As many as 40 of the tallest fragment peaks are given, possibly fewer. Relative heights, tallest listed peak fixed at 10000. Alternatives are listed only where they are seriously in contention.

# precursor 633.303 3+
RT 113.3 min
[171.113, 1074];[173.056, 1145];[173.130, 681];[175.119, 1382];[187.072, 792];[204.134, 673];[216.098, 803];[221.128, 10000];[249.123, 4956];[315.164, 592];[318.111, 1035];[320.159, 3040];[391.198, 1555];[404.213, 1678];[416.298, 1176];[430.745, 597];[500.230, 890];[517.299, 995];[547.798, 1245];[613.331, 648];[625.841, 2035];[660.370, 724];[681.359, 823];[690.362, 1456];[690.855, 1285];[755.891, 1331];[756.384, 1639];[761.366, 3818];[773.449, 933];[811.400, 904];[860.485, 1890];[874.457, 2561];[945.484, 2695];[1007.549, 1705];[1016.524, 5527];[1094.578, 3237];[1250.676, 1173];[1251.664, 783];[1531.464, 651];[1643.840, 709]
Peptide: DGSQMEGVSFSLEDKIR (0.99)
Theoretical neutral mass: 1896.8887 Da; Bonds covered: 11 of 16; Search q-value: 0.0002; From protein: (R)-citramalate synthase (cimA, O66682); Location: 14-30; Species: Aquifex aeolicus; Precursor neutral mass: 1896.887 Da; Residues the ladder does not order: D1-G2, S3-Q4, G7-V8, E13-D14, K15-I16
Labelled peaks:
mz,ion
175.119,y(1)
416.298,y(3)
660.370,y(5)
773.449,y(6)
860.485,y(7)
430.745,y(7) 2+
1007.549,y(8)
1094.578,y(9)
547.798,y(9) 2+
1250.676,y(11)
625.841,y(11) 2+
690.362,y(12) 2+
755.891,y(13) 2+
173.056,b(2)
681.359,y(12)-H2O 2+
811.400,y(14)-NH3 2+
318.111,int MEG
391.198,int GVSF

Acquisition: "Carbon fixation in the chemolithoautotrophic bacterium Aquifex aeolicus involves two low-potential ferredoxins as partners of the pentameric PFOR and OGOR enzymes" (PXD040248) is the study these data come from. Derived from Aquifex aeolicus. Sample conditions: strain: VF5; material: cells; medium: SME mineral medium with H2/CO2 and thiosulfate; time: late exponential phase; extract: soluble fraction. Enzyme: trypsin. Instrument and fragmentation method: Q Exactive, HCD.